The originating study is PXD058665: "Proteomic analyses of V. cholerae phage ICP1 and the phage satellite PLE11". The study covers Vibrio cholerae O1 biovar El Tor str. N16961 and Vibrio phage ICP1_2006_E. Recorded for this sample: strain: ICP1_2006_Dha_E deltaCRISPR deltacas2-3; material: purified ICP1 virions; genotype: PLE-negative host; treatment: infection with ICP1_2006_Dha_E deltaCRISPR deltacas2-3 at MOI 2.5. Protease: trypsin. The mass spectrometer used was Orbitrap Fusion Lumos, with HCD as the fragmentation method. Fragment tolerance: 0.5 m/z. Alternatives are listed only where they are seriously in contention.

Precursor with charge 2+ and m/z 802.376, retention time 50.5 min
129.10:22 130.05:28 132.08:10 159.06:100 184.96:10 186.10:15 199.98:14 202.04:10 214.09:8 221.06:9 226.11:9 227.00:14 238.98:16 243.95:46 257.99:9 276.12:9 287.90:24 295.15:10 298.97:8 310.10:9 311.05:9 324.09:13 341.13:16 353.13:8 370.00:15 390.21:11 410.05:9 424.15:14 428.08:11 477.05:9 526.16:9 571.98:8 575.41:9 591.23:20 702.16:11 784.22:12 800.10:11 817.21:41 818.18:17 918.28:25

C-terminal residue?
Lysine [K].

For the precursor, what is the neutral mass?
Multiplying (m/z − 1.00728) by 2 gives a neutral mass of 1602.737 Da.

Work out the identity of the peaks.
276.12 y2 +EK; 390.21 y3 +N; 477.05 y4 +S; 591.23 y5 +N; 817.21 y7 +PE; 918.28 y8 +T; 186.10 b2 +AN; 129.10 y1-H2O; 130.05 y1-NH3; 159.06 imm W; 818.18 y7 13C

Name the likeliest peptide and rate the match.
ANWSNITPENSNEK
Match probability: 0.99
Close rivals: n/a

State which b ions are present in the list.
b2.

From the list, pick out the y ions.
y2, y3, y4, y5, y7 and y8.

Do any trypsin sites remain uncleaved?
It has none.